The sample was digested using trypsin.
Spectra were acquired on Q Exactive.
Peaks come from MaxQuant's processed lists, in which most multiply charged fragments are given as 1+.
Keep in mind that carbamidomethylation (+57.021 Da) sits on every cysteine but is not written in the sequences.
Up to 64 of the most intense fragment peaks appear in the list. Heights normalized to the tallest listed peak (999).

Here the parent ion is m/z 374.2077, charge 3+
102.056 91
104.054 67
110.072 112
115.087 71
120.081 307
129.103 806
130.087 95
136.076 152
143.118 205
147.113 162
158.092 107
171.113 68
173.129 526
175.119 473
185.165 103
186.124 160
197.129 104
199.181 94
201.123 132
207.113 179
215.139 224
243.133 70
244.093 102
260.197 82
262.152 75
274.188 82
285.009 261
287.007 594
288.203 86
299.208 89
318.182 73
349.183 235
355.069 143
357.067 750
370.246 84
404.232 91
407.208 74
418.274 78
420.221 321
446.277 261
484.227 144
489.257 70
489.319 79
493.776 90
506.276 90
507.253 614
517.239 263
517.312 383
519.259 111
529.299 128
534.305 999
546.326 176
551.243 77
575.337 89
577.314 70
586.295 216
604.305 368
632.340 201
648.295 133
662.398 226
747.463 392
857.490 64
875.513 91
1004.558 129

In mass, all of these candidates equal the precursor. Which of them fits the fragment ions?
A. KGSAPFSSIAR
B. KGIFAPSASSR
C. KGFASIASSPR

B = KGIFAPSASSR.

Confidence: 99%
Labelled peaks: imm. F 120.081 | y1-NH3 158.092 | y1 175.119 | b2 186.124 | y2 262.152 | b3 299.208 | int GIF 318.182 | y3 349.183 | y4 420.221 | b4 446.277 | a5 489.319 | y5 507.253 | b5 517.312 | y6-H2O 586.295 | y6 604.305